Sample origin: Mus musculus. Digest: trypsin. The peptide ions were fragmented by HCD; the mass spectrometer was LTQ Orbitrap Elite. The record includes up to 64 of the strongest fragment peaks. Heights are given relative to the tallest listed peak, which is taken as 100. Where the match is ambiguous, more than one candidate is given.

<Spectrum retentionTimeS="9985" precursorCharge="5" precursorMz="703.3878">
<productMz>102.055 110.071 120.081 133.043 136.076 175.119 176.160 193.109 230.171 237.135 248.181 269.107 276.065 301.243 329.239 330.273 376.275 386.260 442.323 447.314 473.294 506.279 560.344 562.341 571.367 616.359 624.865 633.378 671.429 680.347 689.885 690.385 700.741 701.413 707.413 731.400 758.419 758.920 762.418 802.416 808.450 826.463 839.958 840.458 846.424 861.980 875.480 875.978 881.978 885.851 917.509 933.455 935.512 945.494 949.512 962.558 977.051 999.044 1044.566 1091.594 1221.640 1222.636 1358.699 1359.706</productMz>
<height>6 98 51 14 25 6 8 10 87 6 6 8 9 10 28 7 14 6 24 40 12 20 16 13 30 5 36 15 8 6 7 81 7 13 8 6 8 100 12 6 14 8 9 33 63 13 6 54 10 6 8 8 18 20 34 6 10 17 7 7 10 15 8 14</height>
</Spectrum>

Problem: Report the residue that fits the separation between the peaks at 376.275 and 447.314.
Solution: That is a gap of 71.039, so it matches alanine (A) (residue mass 71.037).

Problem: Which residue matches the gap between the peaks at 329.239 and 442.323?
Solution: The gap comes to 113.084. The residue that fits is leucine or isoleucine (L/I), residue mass 113.084.

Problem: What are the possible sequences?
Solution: (+229.16)-VIEC(+57.02)DVVK(+229.16)DYAFVHMEK(+229.16)EADAK(+229.16)
Estimated probability: 99%

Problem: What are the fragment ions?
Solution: 102.055 (Imm-E) | 110.071 (Imm-H) | 120.081 (Imm-F) | 133.043 (Imm-C(cam)) | 136.076 (Imm-Y) | 230.171 (intact tag) | 237.135 (internal VH) | 269.107 (internal HM) | 276.065 (internal C(+57.02)D) | 301.243 (a1) | 329.239 (b1) | 376.275 (y1) | 442.323 (b2) | 447.314 (y2) | 473.294 (internal K(+229.16)D) | 506.279 (y9 3+) | 560.344 (y6 2+) | 562.341 (y3) | 571.367 (b3) | 624.865 (y7 2+) | 633.378 (y4) | 671.429 (internal DVVK(+229.16)) | 690.385 (y8 2+) | 701.413 (b8 2+) | 731.400 (b4) | 758.920 (b9 2+) | 762.418 (y5) | 808.450 (y10 2+) | 840.458 (b10 2+) | 846.424 (b5) | 875.978 (b11 2+) | 881.978 (y11 2+) | 917.509 (y12 2+) | 945.494 (b6) | 949.512 (b12 2+) | 999.044 (b13 2+) | 1044.566 (b7)

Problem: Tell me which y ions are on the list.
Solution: y1, y2, y3, y4, y5, y6, y7, y8, y9, y10, y11 and y12.

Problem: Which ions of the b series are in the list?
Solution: b1, b2, b3, b4, b5, b6, b7, b8, b9, b10, b11, b12 and b13.